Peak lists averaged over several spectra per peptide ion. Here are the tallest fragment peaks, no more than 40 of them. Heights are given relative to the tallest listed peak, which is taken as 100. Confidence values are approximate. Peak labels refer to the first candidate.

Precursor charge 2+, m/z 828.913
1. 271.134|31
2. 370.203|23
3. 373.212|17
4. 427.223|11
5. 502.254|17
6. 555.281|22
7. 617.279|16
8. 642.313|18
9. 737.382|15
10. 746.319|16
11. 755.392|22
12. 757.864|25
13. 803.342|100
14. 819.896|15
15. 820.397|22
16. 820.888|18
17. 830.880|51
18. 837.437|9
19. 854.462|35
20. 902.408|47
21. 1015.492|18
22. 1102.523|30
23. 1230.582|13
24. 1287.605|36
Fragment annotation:
y3 +PTR 373.21
y4 +E 502.25
y5 +D 617.28
y6 +E 746.32
y7 +G 803.34
y8 +V 902.41
y9 +L 1015.49
y10 +S 1102.52
y11 +Q 1230.58
y12 +G 1287.61
y14++ +QV 757.86
b3 +AAQ 271.13
b4 +V 370.20
b5 +G 427.22
b6 +Q 555.28
b7 +S 642.31
b8 +L 755.39
b9 +V 854.46
b8-H2O 737.38
b9-NH3 837.44
parent-H2O++ 819.90
parent-H2O++ iso1 820.40
parent-H2O++ iso2 820.89
Plausible peptides:
1. AAQVGQSLVGEDEPTR (firm, 99%)
Elemental formula: C68H113N21O27 | Backbone bonds with an ion: 12 of 15 | Order taken from the database: P14-R16

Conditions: The sample was sourced from Zea mays. Spectra were acquired by CID fragmentation.